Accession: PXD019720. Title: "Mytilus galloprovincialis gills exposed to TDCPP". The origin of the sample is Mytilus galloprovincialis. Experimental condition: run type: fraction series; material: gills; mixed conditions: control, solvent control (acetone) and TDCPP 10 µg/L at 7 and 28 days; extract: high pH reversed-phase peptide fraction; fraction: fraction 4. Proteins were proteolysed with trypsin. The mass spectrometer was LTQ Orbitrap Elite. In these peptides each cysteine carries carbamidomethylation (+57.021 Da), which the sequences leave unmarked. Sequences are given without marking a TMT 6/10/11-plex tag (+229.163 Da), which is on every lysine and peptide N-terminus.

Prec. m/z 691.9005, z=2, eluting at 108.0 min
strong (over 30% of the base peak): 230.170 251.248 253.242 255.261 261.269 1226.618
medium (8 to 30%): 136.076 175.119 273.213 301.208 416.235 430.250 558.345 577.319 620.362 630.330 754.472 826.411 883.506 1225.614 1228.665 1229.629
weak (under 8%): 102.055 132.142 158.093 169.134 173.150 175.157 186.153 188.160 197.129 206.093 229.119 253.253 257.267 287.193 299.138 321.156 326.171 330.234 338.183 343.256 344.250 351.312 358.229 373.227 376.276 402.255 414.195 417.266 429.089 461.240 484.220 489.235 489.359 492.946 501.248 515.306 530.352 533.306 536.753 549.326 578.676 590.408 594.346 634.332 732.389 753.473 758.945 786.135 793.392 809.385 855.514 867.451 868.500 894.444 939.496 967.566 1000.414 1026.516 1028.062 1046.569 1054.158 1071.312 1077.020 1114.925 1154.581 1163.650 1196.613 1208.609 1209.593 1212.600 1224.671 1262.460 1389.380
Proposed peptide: AN[+0.9840]VDYTLK (high)
Modifications: deamidation on N2
Formula: C57[13C]8H105N11[15N]2O19
Theoretical neutral mass: 1381.7859 Da
Error: +0.4 ppm
Intensity explained: 19%
Source protein: EF-hand domain-containing protein (MGAL_10B052765, A0A8B6EQ50)
Species: Mytilus galloprovincialis
Assigned peaks: 376.276 y1+, 489.359 y2+, 590.408 y3+, 753.473 y4+, 868.500 y5+, 967.566 y6+, 301.208 b1+, 416.235 b2+, 515.306 b3+, 630.330 b4+, 793.392 b5+, 894.444 b6+, 273.213 a1+, 136.076 immonium Y, 230.170 intact tag